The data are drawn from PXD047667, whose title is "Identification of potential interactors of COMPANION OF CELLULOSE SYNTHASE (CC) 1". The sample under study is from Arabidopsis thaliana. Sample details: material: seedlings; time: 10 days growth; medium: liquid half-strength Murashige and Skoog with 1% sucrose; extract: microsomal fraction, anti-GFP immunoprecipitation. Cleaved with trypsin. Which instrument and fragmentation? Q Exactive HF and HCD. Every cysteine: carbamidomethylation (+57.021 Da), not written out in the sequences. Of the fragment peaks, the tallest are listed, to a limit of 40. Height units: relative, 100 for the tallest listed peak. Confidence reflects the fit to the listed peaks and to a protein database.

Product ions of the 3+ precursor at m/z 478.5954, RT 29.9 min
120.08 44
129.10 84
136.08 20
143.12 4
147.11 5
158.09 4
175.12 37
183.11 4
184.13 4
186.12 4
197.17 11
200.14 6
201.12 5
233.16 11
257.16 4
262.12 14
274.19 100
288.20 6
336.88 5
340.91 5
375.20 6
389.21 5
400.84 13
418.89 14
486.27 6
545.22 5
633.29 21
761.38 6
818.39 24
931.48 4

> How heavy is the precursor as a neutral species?
The value is 1432.764 Da, the product of (m/z − 1.00728) and 3.

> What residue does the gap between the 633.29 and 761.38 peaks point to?
The spacing of 128.09 matches lysine (K), whose residue mass is 128.09.

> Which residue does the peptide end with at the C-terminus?
Arginine, i.e. R.

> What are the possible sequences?
KLFNLGKEDDVR, near certain, 99%

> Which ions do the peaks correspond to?
* 175.12 = y1
* 274.19 = y2
* 389.21 = y3
* 633.29 = y5
* 761.38 = y6
* 818.39 = y7
* 931.48 = y8
* 158.09 = y1-NH3
* 257.16 = y2-NH3
* 186.12 = b3-H2O²⁺
* 486.27 = b4-NH3
* 262.12 = internal FN
* 375.20 = internal LFN
* 120.08 = immonium F

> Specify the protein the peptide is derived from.
Small ribosomal subunit protein eS6y (RPS6B, P51430), residues 145 to 156.

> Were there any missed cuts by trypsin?
2 (after K1 and K7).

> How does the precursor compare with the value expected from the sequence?
The calculated value is m/z 478.5964, and the resulting error is -2.1 ppm.